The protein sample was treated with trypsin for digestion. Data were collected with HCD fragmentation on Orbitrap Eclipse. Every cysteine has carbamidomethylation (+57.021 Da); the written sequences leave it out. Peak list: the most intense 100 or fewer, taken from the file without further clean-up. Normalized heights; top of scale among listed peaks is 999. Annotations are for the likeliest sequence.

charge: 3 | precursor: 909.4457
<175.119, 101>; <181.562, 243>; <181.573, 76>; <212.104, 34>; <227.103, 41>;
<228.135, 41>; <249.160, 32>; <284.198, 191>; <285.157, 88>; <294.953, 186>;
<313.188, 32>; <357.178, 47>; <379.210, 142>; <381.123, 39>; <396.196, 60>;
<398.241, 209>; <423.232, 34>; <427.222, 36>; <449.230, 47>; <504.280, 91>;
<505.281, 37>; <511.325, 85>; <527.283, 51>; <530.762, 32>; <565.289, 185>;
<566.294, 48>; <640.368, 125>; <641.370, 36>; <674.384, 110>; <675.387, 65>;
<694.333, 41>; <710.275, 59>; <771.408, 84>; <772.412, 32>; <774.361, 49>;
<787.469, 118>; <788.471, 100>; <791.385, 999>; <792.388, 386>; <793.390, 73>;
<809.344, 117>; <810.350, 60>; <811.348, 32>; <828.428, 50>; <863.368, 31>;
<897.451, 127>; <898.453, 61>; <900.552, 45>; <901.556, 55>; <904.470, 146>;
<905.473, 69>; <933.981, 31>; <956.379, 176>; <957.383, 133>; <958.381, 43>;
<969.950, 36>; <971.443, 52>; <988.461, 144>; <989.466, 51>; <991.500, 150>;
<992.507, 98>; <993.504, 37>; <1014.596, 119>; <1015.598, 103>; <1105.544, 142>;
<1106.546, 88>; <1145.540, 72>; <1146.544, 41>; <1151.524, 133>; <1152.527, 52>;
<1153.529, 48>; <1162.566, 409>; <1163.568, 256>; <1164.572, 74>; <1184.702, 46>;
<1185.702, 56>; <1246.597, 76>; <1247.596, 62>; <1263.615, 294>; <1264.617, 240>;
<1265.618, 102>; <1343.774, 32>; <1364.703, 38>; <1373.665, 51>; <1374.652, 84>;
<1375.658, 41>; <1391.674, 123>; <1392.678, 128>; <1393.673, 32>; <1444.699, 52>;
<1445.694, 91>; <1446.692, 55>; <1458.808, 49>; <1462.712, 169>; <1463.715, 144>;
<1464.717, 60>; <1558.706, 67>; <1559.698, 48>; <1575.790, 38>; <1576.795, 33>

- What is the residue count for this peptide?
  23 residues.

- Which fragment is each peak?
  y(1)	175.12
y(3)	379.21
y(4)	565.29
y(5)	694.33
y(6)	791.39
y(6)^2	396.20
y(7)	904.47
y(8)	991.50
y(9)	1105.54
y(10)	1162.57
y(11)	1263.62
y(12)	1391.67
y(13)	1462.71
y(14)	1575.79
b(2)	284.20
b(3)	398.24
b(4)	511.33
b(5)	640.37
b(6)	771.41
b(7)	828.43
b(8)	988.46
b(9)	1151.52
y(6)-NH3	774.36
y(10)-NH3	1145.54
y(12)-H2O	1373.67
y(12)-NH3	1374.65
y(13)-H2O	1444.70
y(17)-NH3^2	969.95
b(8)-NH3	971.44
b(10)-H2O	1246.60
b(12)-H2O	1445.69
int. PE	227.10
int. NL	228.14
int. K(+42.01)N	285.16
int. LAQ	313.19
int. NLE	357.18
int. GCY	381.12
int. SLPE	427.22
int. K(+42.01)NLE	527.28
y(4) isotope	566.29
b(5) isotope	641.37
b(6) isotope	772.41
y(6) isotope	792.39
y(6) 2nd isotope	793.39
y(7) isotope	905.47
b(8) isotope	989.47
y(8) isotope	992.51
y(8) 2nd isotope	993.50
y(9) isotope	1106.55
y(10)-NH3 isotope	1146.54
b(9) isotope	1152.53
b(9) 2nd isotope	1153.53
y(10) isotope	1163.57
y(10) 2nd isotope	1164.57
b(10)-H2O isotope	1247.60
y(11) isotope	1264.62
y(11) 2nd isotope	1265.62
y(12)-NH3 isotope	1375.66
y(12) isotope	1392.68
y(12) 2nd isotope	1393.67
b(12)-H2O isotope	1446.69
y(13) isotope	1463.72
y(13) 2nd isotope	1464.72
y(14) isotope	1576.80

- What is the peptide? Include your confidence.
  IK(+42.01)NLEMGCYLAQTGNSLPEWGFR
Confidence: very strong, 99%

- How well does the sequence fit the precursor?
  Against the calculated m/z of 909.4404, the error is +5.9 ppm.

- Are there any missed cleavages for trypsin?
  None were missed.

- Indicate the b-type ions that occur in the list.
  b2, b3, b4, b5, b6, b7, b8 and b9.

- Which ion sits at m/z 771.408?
  The annotation at m/z 771.408 is b(6), which stands for the first 6 residues (IKNLEM), charge 1+.